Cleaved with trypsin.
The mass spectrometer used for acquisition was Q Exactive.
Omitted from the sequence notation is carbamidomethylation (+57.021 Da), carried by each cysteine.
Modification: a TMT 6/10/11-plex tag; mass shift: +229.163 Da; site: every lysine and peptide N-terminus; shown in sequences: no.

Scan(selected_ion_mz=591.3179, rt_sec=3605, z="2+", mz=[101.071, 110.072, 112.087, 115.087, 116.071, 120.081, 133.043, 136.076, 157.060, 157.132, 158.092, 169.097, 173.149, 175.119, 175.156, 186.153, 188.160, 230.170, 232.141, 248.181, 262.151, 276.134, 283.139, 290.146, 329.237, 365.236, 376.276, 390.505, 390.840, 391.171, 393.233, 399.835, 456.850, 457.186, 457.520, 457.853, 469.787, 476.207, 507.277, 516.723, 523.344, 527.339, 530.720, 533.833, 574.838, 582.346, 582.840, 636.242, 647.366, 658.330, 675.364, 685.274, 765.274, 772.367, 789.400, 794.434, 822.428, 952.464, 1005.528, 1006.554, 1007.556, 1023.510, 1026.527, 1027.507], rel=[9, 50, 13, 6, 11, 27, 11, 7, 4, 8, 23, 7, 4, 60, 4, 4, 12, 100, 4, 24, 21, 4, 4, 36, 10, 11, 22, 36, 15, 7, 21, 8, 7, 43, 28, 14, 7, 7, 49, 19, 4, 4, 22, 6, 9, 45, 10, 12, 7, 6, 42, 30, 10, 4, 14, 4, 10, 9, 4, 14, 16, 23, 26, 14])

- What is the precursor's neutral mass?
  By the relation M = (m/z − 1.00728) × 2, M is 1180.621 Da.

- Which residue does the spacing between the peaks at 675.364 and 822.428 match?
  The spacing comes out at 147.064. That corresponds to phenylalanine (F), residue mass 147.068.

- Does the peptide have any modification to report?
  No.

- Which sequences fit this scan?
  YNPAFQGR
Posterior probability: 99%

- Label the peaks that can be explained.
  {"imm. Q": 101.071, "imm. R-NH3": 112.087, "imm. F": 120.081, "imm. Y": 136.076, "y1-NH3": 158.092, "y1": 175.119, "tag ion": 230.170, "y2": 232.141, "internal-NPA": 283.139, "a1": 365.236, "b1": 393.233, "b2": 507.277, "b4": 675.364, "y7-NH3": 772.367, "y7": 789.400, "a5": 794.434, "b5": 822.428}

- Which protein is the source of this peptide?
  Ig-like domain-containing protein (A0ABI7Y2H2), residues 77 to 84 (not unique: other genes encoding it, 10).

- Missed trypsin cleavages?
  No, none.

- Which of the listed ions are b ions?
  b1, b2, b4 and b5.